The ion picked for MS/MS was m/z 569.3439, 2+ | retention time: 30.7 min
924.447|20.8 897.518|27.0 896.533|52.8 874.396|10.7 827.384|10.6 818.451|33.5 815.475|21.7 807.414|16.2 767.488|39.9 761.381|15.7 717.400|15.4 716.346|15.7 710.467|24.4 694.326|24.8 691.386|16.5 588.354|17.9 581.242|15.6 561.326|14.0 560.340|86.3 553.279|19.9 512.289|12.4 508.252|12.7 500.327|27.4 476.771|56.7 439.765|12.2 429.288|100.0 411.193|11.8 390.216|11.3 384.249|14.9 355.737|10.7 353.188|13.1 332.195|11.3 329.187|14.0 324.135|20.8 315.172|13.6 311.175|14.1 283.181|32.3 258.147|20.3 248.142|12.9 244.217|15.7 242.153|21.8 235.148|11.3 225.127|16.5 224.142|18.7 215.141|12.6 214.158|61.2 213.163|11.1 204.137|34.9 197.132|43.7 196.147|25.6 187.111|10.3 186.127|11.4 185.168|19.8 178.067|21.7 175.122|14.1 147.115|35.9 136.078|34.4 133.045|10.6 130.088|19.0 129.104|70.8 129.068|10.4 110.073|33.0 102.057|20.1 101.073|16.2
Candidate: QIEGPLAPGKK
Reliability: 95%
Mass error: +15.7 ppm | Cleavages seen: 6 of 10 | Source protein: Orotate phosphoribosyltransferase (pyrE, A0A1D2LXV8) | Position in protein: 107-117 | Organism: Brochothrix thermosphacta | Stretches of unproven order: Q1-I2, P5-L6, P8-K10
Peak annotations:
- a1, 101.07
- immonium E, 102.06
- y1-H2O, 129.10
- y1-NH3, 130.09
- y1, 147.12
- a2, 214.16
- b2-H2O, 224.14
- b2-NH3, 225.13
- b2, 242.15
- int PGK, 283.18
- b3-H2O, 353.19
- y7 2+, 355.74
- y8 2+, 384.25
- b4-NH3, 411.19
- y4, 429.29
- y9-H2O 2+, 439.77
- y5, 500.33
- b5-NH3, 508.25
- prec-H2O 2+, 560.34
- b7-H2O, 691.39
- y7, 710.47
- y8, 767.49
- y9, 896.53
Probable co-eluting peptide: DAHEQLLQGK, 2+, precursor 569.81. Ions: y2 204.14, b3 324.14, y3 332.20, b5 581.24, b6 694.33, b7 807.41, y7 815.48

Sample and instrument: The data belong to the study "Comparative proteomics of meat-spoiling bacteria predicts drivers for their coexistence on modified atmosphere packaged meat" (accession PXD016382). Sample conditions: material: bacterial cells; medium: meat simulation medium; time: exponential growth phase. The sample was digested using trypsin. Instrument: Q Exactive HF-X, HCD.